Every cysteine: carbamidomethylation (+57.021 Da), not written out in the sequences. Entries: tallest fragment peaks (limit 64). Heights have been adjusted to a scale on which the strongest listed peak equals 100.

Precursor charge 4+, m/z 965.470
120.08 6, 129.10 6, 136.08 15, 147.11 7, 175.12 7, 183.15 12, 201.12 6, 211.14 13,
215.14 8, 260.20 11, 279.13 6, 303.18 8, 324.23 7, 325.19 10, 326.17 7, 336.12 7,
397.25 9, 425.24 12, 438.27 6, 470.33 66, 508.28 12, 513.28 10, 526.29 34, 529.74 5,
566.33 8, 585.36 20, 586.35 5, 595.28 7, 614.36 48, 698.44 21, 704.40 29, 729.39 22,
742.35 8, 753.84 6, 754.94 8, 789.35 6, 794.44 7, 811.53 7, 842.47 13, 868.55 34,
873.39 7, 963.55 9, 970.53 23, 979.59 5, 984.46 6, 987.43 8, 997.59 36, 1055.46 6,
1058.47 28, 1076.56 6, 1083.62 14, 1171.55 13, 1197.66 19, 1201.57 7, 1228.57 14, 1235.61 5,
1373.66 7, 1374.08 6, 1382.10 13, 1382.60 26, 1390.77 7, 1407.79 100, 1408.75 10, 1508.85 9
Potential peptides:
- GTEVAHFMNALGYDAMALGNHEFDNGVEGLIDPLLK [99%]
Modifications: none | Molecular formula: C171H260N44O54S2 | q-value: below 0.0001 | Species: Bos taurus | Stretches of unproven order: G1-H6, Y13-D14, M16-G26, P33-L34
Explained peaks:
120.08 6 <F immonium>, 129.10 6 <y1-H2O>, 136.08 15 <Y immonium>, 147.11 7 <y1>, 175.12 7 <unknown>, 183.15 12 <unknown>, 201.12 6 <unknown>, 211.14 13 <unknown>,
215.14 8 <unknown>, 260.20 11 <y2>, 279.13 6 <unknown>, 303.18 8 <unknown>, 324.23 7 <internal-PLL>, 325.19 10 <unknown>, 326.17 7 <internal-IDP>, 336.12 7 <internal-GYD>,
397.25 9 <unknown>, 425.24 12 <unknown>, 438.27 6 <unknown>, 470.33 66 <y4>, 508.28 12 <unknown>, 513.28 10 <unknown>, 526.29 34 <unknown>, 529.74 5 <b10^2+>,
566.33 8 <unknown>, 585.36 20 <y5>, 586.35 5 <unknown>, 595.28 7 <b6>, 614.36 48 <unknown>, 698.44 21 <y6>, 704.40 29 <unknown>, 729.39 22 <unknown>,
742.35 8 <b7>, 753.84 6 <b14^2+>, 754.94 8 <unknown>, 789.35 6 <b15^2+>, 794.44 7 <unknown>, 811.53 7 <y7>, 842.47 13 <unknown>, 868.55 34 <y8>,
873.39 7 <b8>, 963.55 9 <unknown>, 970.53 23 <unknown>, 979.59 5 <y9-H2O>, 984.46 6 <unknown>, 987.43 8 <b9>, 997.59 36 <y9>, 1055.46 6 <unknown>,
1058.47 28 <b10>, 1076.56 6 <unknown>, 1083.62 14 <unknown>, 1171.55 13 <b11>, 1197.66 19 <unknown>, 1201.57 7 <unknown>, 1228.57 14 <b12>, 1235.61 5 <unknown>,
1373.66 7 <unknown>, 1374.08 6 <unknown>, 1382.10 13 <b26^2+>, 1382.60 26 <b26^2+ M+1>, 1390.77 7 <unknown>, 1407.79 100 <unknown>, 1408.75 10 <unknown>, 1508.85 9 <unknown>

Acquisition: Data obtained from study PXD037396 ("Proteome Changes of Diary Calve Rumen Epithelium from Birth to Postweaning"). The sample was sourced from Bos taurus. Rumen epithelium ground in liquid nitrogen, lysed in urea buffer, reduced, alkylated, acetone precipitated, trypsin digested and C18 desalted. Label-free nanoLC-MS/MS on a C18 column with a Q Exactive HF, data-dependent top-40 HCD. Sample details: strain: Holstein; material: rumen epithelium. The digesting enzyme was trypsin. Mass spectrometer: Q Exactive HF. Fragmentation method: HCD.